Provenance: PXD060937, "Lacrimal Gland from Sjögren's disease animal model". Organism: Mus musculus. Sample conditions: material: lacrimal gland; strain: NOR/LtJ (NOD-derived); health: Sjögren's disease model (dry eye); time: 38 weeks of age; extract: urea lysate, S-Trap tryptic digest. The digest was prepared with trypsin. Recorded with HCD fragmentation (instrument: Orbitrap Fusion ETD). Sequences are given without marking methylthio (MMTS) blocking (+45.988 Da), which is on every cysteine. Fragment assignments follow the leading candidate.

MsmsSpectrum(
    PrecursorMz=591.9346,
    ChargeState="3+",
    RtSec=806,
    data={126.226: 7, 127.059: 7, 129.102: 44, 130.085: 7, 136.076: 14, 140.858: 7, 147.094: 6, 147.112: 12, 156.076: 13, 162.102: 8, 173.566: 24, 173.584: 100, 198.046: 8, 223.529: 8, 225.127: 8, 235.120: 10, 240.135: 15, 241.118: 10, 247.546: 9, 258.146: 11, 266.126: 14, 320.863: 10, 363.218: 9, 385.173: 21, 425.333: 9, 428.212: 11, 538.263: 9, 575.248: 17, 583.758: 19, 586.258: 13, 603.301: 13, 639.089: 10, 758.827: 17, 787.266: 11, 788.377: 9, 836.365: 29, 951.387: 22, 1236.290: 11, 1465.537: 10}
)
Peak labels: 147.11 (y1 +K) | 836.37 (y8) | 951.39 (y9 +D) | 758.83 (y14^2) | 258.15 (b2 +KE) | 129.10 (y1-H2O) | 130.09 (y1-NH3) | 173.58 (y3-NH3^2) | 240.14 (b2-H2O) | 241.12 (b2-NH3) | 586.26 (p-NH3^3)
Proposed peptide: KELNSNHDGADETSEK
Confidence in the match: 90%
PTMs: none; Formula: C70H112N22O32; Precursor mass error: +0.4 ppm; Explained intensity: 47%; Bond coverage: 4 of 15; Source protein: Isoform 2 of Protein SET (Set, Q9EQU5-2); Residues: 11-26; Organism: Mus musculus; Observed mass: 1772.782 Da; Residues the ladder does not order: K1-E2, L3-H7, G9-E15